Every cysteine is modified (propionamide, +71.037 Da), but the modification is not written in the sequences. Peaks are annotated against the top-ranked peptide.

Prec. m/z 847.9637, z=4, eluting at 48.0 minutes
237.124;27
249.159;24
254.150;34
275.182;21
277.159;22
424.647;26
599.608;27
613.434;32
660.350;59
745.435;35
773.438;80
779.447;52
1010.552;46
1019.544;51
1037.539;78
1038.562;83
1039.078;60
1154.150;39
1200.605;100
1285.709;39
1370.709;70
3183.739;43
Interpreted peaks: y(6) (779.447); y(18)++ (1038.562); b(5) (660.350); b(6) (773.438); b(8) (1037.539); b(9) (1200.605); b(11) (1370.709); b(8)-H2O (1019.544); a(6) (745.435); internal GPV (254.150)
Candidates:
1. FRENLIYTYIGPVLVSVNPYRDLQIYSR, probability 0.90
Formula: C158H242N40O43
Mass error: +8.2 ppm
Share of listed intensity explained: 61%
Bond coverage: 7 of 27
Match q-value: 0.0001
Neutral mass: 3387.826 Da
Residues the ladder does not order: F1-L5, Y7-T8, P12-D22, L23-R28

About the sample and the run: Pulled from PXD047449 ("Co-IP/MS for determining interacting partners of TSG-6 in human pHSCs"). Organism: Homo sapiens. The sample: material: primary hepatic stellate cells; treatment: vehicle (PBS); time: 1 h; extract: anti-His tag co-immunoprecipitation. enzyme=trypsin. Fragmentation was carried out by HCD, with Orbitrap Fusion as the instrument.